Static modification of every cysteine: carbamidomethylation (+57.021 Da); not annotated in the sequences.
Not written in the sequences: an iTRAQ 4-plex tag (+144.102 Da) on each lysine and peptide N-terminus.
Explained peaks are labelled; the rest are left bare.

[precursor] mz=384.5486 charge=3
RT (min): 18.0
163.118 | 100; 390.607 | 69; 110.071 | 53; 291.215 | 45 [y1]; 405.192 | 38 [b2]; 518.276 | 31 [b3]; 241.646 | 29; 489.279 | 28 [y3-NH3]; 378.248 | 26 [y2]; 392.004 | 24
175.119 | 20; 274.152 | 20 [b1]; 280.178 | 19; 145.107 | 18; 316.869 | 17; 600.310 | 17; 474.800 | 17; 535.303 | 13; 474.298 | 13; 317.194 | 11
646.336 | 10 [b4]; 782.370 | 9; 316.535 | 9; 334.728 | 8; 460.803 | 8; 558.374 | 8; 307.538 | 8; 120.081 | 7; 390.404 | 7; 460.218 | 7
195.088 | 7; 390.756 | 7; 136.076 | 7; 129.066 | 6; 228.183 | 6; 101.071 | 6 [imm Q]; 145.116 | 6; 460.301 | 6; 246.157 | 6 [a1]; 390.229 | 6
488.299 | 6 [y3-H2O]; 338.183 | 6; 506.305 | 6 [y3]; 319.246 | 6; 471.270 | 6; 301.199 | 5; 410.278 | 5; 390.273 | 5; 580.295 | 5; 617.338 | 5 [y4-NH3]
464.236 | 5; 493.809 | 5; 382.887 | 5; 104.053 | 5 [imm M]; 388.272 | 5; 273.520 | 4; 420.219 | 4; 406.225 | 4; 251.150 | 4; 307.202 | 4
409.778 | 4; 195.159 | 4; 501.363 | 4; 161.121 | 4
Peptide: EMLQQSK
Chance of being right: 99%
Modifications: only the fixed ones
Monoisotopic mass: 1150.6260 Da
Precursor error: -1.7 ppm
Observed mass: 1150.624 Da

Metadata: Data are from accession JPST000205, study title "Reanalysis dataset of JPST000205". The sample was sourced from Homo sapiens. Quantitative proteomics comparing a metastatic clone of the colorectal cancer cell line HCT116 with its non-metastatic parent clone. Samples were iTRAQ 4-plex labelled (metastatic: 116/117. Sample conditions: strain: HCT116; material: cells; health: colorectal cancer; itraq mix: metastatic clone (116, 117) vs non-metastatic parent clone (114, 115). Digestion protease: trypsin. Spectra were acquired on LTQ Orbitrap Velos.